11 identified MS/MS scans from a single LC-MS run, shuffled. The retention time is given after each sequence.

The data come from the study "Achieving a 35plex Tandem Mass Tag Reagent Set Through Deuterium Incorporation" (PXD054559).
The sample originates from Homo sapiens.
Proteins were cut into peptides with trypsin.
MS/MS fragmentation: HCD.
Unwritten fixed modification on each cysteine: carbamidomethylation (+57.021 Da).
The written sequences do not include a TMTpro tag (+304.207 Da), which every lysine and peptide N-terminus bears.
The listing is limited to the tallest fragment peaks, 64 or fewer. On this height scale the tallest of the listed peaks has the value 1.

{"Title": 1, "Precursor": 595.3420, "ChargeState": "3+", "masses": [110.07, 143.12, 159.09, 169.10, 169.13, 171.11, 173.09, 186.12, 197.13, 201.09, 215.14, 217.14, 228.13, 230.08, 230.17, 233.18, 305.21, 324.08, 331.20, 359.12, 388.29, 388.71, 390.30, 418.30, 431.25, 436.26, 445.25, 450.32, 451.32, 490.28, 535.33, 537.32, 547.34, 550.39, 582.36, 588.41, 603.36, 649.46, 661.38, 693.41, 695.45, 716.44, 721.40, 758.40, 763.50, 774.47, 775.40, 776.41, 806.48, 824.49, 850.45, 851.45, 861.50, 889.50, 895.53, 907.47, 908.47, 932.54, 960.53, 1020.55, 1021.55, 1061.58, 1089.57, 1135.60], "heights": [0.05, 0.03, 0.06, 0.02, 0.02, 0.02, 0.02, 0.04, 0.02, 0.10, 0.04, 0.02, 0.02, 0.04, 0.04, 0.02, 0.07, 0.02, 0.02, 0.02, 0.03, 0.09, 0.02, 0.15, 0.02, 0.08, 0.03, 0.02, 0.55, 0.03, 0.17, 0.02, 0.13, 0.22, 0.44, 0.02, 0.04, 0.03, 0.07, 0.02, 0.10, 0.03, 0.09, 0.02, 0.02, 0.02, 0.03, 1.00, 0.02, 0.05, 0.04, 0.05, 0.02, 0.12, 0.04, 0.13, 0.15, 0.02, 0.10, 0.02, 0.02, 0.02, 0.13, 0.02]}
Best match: LENDIAEIMK
Probability correct: 0.99
Explained peaks:
173.09 internal AE-28
201.09 internal AE
230.08 internal ND
305.21 whole tag
359.12 internal END
390.30 a1
418.30 b1
451.32 y1
547.34 b2
582.36 y2
661.38 b3
695.45 y3
758.40 b4-18
776.41 b4
806.48 y4-18
824.49 y4
861.50 a5
889.50 b5
895.53 y5
932.54 a6
960.53 b6
1061.58 a7
1089.57 b7
Recorded at 82.8 min

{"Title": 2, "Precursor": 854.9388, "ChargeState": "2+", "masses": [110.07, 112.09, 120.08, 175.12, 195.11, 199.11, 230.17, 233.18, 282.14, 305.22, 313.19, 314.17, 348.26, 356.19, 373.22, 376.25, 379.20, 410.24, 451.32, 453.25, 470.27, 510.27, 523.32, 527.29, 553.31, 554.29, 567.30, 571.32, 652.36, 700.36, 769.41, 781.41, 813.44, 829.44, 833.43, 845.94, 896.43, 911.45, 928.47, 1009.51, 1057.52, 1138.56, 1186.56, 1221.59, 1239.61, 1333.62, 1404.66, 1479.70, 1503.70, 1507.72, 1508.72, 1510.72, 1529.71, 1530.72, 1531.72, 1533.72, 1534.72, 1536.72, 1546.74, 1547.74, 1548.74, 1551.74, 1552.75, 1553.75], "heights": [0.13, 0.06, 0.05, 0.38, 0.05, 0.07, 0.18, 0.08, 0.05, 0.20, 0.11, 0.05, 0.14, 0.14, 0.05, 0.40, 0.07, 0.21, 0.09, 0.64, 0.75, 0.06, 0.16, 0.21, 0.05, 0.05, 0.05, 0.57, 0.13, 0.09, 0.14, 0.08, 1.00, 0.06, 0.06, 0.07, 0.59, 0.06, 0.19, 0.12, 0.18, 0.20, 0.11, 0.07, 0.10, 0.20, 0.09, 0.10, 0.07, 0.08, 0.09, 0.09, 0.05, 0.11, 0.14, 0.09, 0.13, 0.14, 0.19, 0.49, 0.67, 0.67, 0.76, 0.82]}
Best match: AFEEDIETPPTR
Probability correct: 0.99
Explained peaks:
112.09 imm R-17
120.08 imm F
175.12 y1
195.11 internal PP
199.11 internal TP
305.22 whole tag
348.26 a1
356.19 y3-17
373.22 y3
376.25 b1
453.25 y4-17
470.27 y4
523.32 b2
553.31 y5-18
554.29 y5-17
571.32 y5
652.36 b3
700.36 y6
781.41 b4
813.44 y7
845.94 prec-18^2
896.43 b5
911.45 y8-17
928.47 y8
1009.51 b6
1057.52 y9
1138.56 b7
1186.56 y10
1221.59 b8-18
1239.61 b8
1333.62 y11
Recorded at 40.5 min

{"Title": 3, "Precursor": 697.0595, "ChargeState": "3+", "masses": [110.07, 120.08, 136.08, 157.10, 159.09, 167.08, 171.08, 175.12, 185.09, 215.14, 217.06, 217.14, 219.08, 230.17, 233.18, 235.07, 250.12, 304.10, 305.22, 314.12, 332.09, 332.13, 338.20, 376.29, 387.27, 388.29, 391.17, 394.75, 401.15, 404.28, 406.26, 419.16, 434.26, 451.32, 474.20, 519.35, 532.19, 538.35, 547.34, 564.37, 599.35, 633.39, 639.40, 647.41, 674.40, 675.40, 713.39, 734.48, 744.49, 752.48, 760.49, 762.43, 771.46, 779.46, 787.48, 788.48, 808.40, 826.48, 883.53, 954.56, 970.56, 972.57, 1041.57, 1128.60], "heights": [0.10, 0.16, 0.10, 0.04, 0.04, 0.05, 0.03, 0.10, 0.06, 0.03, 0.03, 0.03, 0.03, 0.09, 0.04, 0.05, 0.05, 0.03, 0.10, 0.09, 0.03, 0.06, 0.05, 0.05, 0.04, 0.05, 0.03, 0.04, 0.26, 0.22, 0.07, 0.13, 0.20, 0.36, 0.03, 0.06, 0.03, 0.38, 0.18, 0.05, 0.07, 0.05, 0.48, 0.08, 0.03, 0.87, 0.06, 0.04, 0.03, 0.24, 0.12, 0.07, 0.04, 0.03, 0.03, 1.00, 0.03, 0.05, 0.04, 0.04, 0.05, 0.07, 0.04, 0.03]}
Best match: ELQLPSM(ox)SMLTSK
Probability correct: 0.99
Explained peaks:
157.10 internal PS-28
167.08 internal PS-18
185.09 internal PS
215.14 internal LT
217.06 internal SM(ox)-18
219.08 internal SM
235.07 internal SM(ox)
305.22 whole tag
314.12 internal PSM(ox)-18
332.13 internal PSM(ox)
406.26 a1
419.16 internal PSM(ox)S
434.26 b1
451.32 y1
519.35 a2
538.35 y2
547.34 b2
639.40 y3
647.41 a3
675.40 b3
752.48 y4
760.49 a4
771.46 b4-17
788.48 b4
883.53 y5
954.56 b6-18
970.56 y6
972.57 b6
Recorded at 69.5 min

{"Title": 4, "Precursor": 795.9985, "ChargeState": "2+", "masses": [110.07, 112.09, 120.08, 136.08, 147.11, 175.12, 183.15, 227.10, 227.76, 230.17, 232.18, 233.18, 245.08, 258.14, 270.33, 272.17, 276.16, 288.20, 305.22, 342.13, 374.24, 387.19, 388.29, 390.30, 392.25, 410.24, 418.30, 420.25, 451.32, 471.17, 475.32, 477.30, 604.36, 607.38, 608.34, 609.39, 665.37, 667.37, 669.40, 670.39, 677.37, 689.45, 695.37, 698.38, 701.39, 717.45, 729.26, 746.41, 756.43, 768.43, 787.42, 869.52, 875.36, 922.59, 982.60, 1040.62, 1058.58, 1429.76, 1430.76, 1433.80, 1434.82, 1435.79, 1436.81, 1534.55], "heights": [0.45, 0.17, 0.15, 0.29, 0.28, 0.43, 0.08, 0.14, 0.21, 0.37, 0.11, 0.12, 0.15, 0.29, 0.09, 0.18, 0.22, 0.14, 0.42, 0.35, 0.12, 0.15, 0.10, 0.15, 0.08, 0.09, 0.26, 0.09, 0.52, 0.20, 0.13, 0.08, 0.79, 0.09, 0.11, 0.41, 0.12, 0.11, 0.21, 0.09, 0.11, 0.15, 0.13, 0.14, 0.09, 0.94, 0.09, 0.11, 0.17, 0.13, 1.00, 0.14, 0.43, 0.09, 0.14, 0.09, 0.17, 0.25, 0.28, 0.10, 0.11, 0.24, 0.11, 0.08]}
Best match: LHNSLIGTK
Probability correct: 0.98
Explained peaks:
110.07 imm H
305.22 whole tag
390.30 a1
418.30 b1
451.32 y1
609.39 y3
669.40 b3
756.43 b4
869.52 b5
922.59 y6
982.60 b6
Recorded at 34.5 min

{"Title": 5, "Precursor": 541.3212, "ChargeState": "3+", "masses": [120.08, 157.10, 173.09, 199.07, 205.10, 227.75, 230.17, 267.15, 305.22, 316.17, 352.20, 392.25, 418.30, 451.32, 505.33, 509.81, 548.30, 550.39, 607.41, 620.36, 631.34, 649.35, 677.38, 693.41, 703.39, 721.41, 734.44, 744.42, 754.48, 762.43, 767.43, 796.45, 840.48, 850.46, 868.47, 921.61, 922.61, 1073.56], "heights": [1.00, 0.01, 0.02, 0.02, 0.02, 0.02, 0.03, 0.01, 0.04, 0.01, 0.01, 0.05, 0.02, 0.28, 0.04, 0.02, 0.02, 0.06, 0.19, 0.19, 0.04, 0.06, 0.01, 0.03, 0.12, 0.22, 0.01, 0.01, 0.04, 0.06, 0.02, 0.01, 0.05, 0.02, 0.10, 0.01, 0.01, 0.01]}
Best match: SIDTFFGVK
Probability correct: 0.99
Explained peaks:
120.08 imm F
157.10 internal GV
205.10 internal FG
305.22 whole tag
392.25 b1
451.32 y1
505.33 b2
550.39 y2
607.41 y3
620.36 b3
693.41 a4
703.39 b4-18
721.41 b4
754.48 y4
840.48 a5
850.46 b5-18
868.47 b5
Recorded at 77.8 min

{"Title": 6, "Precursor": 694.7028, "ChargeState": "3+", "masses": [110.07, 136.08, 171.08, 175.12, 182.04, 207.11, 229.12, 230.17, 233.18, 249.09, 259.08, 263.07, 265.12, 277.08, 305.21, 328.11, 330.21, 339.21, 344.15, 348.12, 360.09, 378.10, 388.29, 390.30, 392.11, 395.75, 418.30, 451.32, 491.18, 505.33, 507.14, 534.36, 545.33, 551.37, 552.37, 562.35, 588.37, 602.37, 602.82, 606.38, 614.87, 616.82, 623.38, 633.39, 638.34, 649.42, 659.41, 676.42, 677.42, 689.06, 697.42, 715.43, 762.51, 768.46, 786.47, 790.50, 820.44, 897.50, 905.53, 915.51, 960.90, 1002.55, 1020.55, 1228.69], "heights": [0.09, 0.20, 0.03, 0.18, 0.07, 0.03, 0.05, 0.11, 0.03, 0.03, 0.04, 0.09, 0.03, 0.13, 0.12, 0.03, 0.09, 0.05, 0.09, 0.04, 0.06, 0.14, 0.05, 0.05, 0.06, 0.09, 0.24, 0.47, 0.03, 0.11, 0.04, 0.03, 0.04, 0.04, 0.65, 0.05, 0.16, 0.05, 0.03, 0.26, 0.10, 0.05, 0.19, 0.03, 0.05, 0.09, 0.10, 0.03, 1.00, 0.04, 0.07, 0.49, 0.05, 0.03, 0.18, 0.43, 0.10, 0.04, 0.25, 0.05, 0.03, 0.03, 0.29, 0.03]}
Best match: ISTAIDDM(ox)EAYTK
Probability correct: 0.99
Explained peaks:
136.08 imm Y
229.12 internal ID
249.09 internal M(ox)E-28
259.08 internal M(ox)E-18
263.07 internal DM(ox)
265.12 internal YT
277.08 internal M(ox)E
305.21 whole tag
344.15 internal IDD
348.12 internal M(ox)EA
378.10 internal DDM(ox)
390.30 a1
392.11 internal DM(ox)E
418.30 b1
451.32 y1
491.18 internal IDDM(ox)
505.33 b2
507.14 internal DDM(ox)E
534.36 y2-18
552.37 y2
588.37 b3-18
606.38 b3
649.42 a4
659.41 b4-18
677.42 b4
697.42 y3-18
715.43 y3
762.51 a5
768.46 y4-18
786.47 y4
790.50 b5
897.50 y5-18
905.53 b6
915.51 y5
1002.55 b7-18
1020.55 b7
Recorded at 50.0 min

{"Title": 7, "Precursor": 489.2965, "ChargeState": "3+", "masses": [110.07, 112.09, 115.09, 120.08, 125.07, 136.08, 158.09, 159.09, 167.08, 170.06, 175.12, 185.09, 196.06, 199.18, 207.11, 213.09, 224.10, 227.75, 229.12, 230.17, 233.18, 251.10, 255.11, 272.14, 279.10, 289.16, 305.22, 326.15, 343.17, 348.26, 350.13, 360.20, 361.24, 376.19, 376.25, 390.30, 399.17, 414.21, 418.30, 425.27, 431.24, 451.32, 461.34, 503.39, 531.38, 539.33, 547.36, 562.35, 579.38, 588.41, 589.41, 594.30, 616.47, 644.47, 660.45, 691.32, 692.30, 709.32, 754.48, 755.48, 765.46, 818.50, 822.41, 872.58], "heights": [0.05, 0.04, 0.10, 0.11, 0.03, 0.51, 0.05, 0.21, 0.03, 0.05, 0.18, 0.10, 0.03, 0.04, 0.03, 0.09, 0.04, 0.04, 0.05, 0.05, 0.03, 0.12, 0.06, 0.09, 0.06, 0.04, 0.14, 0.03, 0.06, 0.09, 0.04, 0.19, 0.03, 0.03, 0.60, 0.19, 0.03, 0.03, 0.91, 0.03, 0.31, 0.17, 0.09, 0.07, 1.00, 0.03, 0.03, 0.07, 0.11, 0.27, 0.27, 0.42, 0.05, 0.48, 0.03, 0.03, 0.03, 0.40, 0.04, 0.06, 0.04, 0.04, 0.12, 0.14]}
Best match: LLLLDYAANR
Probability correct: 0.99
Explained peaks:
112.09 imm R-17
136.08 imm Y
158.09 y1-17
175.12 y1
229.12 internal LD
251.10 internal DY-28
272.14 y2-17
279.10 internal DY
289.16 y2
305.22 whole tag
343.17 y3-17
350.13 internal DYA
360.20 y3
390.30 a1
414.21 y4-17
418.30 b1
431.24 y4
503.39 a2
531.38 b2
594.30 y5
616.47 a3
644.47 b3
691.32 y6-18
692.30 y6-17
709.32 y6
822.41 y7
872.58 b5
Recorded at 82.1 min

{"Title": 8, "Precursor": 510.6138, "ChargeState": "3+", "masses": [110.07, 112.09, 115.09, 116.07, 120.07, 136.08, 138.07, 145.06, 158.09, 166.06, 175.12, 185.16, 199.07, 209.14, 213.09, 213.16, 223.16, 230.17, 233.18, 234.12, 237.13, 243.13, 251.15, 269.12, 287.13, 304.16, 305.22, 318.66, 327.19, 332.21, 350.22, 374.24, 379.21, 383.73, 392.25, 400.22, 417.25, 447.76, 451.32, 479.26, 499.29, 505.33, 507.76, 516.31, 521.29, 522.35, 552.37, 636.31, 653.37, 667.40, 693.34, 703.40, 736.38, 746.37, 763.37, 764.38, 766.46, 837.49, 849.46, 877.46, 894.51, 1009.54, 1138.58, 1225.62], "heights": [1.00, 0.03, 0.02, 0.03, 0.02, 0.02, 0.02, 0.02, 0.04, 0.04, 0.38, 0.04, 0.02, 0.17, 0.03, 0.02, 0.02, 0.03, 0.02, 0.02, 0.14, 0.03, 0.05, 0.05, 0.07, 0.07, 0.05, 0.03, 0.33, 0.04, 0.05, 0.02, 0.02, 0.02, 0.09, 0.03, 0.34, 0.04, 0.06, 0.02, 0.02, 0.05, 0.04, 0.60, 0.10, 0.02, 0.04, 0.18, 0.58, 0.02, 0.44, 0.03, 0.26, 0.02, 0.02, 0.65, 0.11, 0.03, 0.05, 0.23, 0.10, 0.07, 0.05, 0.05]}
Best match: SEDGAIHVIER
Probability correct: 0.99
Explained peaks:
110.07 imm H
112.09 imm R-17
158.09 y1-17
175.12 y1
185.16 internal VI-28
209.14 internal HV-28
213.16 internal VI
223.16 internal IH-28
237.13 internal HV
243.13 internal IE
251.15 internal IH
287.13 y2-17
304.16 y2
305.22 whole tag
327.19 y5^2
350.22 internal IHV
379.21 internal GAIH
383.73 y6^2
392.25 b1
400.22 y3-17
417.25 y3
447.76 y8^2
479.26 internal HVIE
499.29 y4-17
507.76 b7^2
516.31 y4
521.29 b2
636.31 b3
653.37 y5
693.34 b4
736.38 a5
746.37 b5-18
764.38 b5
766.46 y6
837.49 y7
849.46 a6
877.46 b6
894.51 y8
1009.54 y9
1138.58 y10
Recorded at 22.5 min

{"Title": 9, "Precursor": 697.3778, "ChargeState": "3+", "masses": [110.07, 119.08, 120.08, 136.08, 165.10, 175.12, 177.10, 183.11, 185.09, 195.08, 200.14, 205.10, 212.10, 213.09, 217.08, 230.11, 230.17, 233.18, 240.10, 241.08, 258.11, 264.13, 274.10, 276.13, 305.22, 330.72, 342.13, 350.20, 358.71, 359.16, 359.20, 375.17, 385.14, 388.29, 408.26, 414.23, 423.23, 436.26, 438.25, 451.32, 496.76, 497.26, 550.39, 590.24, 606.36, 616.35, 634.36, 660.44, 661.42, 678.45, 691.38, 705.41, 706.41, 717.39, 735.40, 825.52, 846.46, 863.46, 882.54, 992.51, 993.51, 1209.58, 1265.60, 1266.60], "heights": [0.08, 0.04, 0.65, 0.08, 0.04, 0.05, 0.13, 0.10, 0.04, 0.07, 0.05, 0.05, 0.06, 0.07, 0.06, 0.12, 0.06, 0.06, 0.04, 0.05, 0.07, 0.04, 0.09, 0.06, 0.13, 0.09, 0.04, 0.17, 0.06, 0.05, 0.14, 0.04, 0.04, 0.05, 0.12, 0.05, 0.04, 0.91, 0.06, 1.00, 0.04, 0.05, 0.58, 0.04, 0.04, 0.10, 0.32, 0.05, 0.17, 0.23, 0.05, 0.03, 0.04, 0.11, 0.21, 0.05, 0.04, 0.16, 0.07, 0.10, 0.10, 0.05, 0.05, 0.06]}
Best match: MPTTQETDGFQVK
Probability correct: 0.99
Explained peaks:
120.08 imm F
177.10 internal GF-28
205.10 internal GF
212.10 internal TQ-18
217.08 internal TD
230.11 internal TQ
240.10 internal QE-18
258.11 internal QE
274.10 internal TDG
276.13 internal FQ
305.22 whole tag
359.16 internal TQE
408.26 a1
436.26 b1
451.32 y1
550.39 y2
606.36 a3
616.35 b3-18
634.36 b3
660.44 y3-18
661.42 y3-17
678.45 y3
691.38 prec-18^3
717.39 b4-18
735.40 b4
825.52 y4
863.46 b5
882.54 y5
992.51 b6
993.51 b6 M+1
1265.60 b9
1266.60 b9 M+1
Recorded at 50.8 min

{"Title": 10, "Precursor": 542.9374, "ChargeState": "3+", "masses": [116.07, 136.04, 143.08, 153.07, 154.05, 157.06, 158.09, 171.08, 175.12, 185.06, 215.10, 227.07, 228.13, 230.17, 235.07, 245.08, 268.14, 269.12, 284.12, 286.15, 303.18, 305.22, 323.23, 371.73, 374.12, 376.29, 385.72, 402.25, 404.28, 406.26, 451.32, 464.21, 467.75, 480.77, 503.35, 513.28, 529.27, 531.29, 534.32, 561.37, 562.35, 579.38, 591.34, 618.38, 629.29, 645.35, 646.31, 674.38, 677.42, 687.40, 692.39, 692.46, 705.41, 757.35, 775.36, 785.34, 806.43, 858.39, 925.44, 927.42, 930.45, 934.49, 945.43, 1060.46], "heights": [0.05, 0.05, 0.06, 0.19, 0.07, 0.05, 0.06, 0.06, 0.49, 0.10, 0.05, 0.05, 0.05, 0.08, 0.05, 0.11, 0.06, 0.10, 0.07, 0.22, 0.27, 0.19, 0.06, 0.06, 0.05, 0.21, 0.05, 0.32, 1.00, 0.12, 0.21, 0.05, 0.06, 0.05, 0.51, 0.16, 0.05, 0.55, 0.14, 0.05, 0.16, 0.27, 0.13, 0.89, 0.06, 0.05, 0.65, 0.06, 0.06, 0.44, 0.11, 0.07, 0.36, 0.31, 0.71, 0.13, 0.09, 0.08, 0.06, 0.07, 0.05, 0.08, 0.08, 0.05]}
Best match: VVDSM(ox)EDEVQR
Probability correct: 0.99
Explained peaks:
158.09 y1-17
175.12 y1
215.10 internal VD
227.07 internal ED-18
228.13 internal VQ
235.07 internal SM(ox)
245.08 internal ED
286.15 y2-17
303.18 y2
305.22 whole tag
374.12 internal EDE
376.29 a1
402.25 y3
404.28 b1
503.35 b2
513.28 y4-18
531.29 y4
618.38 b3
629.29 y5-17
646.31 y5
677.42 a4
687.40 b4-18
705.41 b4
757.35 y6-18
775.36 y6
858.39 y7-64
945.43 y8-64
1060.46 y9-64
Recorded at 16.7 min

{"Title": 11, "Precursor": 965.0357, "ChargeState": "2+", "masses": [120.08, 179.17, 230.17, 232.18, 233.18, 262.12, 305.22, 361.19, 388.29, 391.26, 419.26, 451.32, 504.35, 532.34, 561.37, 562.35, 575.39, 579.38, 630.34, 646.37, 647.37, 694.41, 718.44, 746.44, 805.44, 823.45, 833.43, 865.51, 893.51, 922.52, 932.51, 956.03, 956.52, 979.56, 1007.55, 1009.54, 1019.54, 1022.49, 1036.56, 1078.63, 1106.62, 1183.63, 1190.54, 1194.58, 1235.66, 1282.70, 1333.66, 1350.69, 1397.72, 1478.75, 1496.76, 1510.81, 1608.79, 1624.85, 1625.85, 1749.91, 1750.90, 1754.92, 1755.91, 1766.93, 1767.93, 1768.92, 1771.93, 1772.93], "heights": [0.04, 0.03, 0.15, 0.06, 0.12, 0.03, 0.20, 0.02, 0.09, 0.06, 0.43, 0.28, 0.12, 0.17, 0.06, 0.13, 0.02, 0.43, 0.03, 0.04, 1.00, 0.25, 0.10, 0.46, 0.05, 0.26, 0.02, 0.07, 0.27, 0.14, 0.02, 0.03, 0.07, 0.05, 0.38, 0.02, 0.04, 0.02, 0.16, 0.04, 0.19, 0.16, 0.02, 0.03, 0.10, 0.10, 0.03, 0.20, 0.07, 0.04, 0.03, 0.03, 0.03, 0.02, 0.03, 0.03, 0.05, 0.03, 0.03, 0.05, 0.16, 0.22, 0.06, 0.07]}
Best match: NIDVFNVEDQK
Probability correct: 0.99
Explained peaks:
120.08 imm F
262.12 internal FN
305.22 whole tag
361.19 internal VFN
391.26 a1
419.26 b1
451.32 y1
504.35 a2
532.34 b2
561.37 y2-18
562.35 y2-17
579.38 y2
630.34 b3-17
647.37 b3
694.41 y3
718.44 a4
746.44 b4
805.44 y4-18
823.45 y4
865.51 a5
893.51 b5
922.52 y5
956.03 prec-18^2
956.52 prec-17^2
979.56 a6
1007.55 b6
1019.54 y6-17
1036.56 y6
1078.63 a7
1106.62 b7
1183.63 y7
1235.66 b8
1282.70 y8
1333.66 b9-17
1350.69 b9
1397.72 y9
1478.75 b10
1510.81 y10
Recorded at 62.5 min